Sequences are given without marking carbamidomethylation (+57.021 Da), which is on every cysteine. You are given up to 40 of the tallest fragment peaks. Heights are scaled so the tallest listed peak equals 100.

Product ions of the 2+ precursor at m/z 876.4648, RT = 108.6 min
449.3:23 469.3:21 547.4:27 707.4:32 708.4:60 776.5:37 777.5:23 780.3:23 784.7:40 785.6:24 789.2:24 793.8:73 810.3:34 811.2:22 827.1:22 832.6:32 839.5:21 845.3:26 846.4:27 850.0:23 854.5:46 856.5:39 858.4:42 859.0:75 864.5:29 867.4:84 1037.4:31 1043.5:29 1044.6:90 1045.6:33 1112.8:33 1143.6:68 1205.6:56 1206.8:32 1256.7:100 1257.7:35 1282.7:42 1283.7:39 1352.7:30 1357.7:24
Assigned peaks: y6 (708.4), y8 +GV (864.5), y11 +PED (1205.6), y12 +F (1352.7), y14++ +AK (776.5), b5 (547.4), b10 (1044.6), b11 +V (1143.6), b12 +I (1256.7), b13 +T (1357.7), y8-H2O (846.4), precursor-H2O++ (867.4), b10 isotope (1045.6), y11 isotope (1206.8), b12 isotope (1257.7)
Putative IDs:
1. SIAKFPEDGVVITQTF [99%]
Modifications: none
Elemental formula: C81H126N18O25
Calculated mass: 1750.9142 Da
Explained intensity: 47%
Bond coverage: 8 of 15
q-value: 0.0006
Protein: Membrane-bound transcription factor site-1 protease (MBTPS1, Q14703)
Protein positions: 792-807
Observed mass: 1750.915 Da

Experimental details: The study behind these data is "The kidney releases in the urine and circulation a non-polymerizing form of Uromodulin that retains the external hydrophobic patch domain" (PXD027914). Organism(s): Homo sapiens. Recorded for this sample: method: Orbitrap Fusion Lumos, chymotrypsin digest, CID. Proteins were digested with chymotrypsin. Fragmentation was carried out by CID. Fragment masses are of low resolution, good to about 0.5 m/z.